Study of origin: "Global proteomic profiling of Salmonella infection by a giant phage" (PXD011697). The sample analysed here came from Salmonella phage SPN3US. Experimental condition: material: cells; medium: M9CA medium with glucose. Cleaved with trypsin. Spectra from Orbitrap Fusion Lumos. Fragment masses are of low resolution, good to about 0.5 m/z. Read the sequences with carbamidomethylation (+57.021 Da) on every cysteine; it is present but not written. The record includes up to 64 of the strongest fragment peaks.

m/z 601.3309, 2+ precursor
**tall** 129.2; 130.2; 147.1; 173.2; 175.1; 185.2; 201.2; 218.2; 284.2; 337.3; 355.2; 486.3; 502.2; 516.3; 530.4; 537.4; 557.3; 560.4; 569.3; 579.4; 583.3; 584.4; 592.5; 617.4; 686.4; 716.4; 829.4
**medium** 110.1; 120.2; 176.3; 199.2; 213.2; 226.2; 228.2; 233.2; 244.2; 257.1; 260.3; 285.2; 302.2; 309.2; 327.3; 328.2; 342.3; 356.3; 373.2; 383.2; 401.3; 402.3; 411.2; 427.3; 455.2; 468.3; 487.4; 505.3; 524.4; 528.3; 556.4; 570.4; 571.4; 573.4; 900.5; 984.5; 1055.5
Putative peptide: EATALVSQQVR
Conf.: very high
Modified residues: none
Chemical formula: C50H88N16O18
Calculated mass: 1200.6463 Da
Mass error: +0.8 ppm
Matched intensity: 38%
Cleavages seen: 8 of 10
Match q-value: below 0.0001
Measured neutral mass: 1200.647 Da
What each peak is:
173.2 a2
175.1 y1
201.2 b2
302.2 b3
309.2 y5^2
355.2 b4-18
373.2 b4
402.3 y3
468.3 b5-18
486.3 b5
530.4 y4
557.3 a6
592.5 precursor-18^2
617.4 y5
716.4 y6
829.4 y7
900.5 y8
984.5 y9-17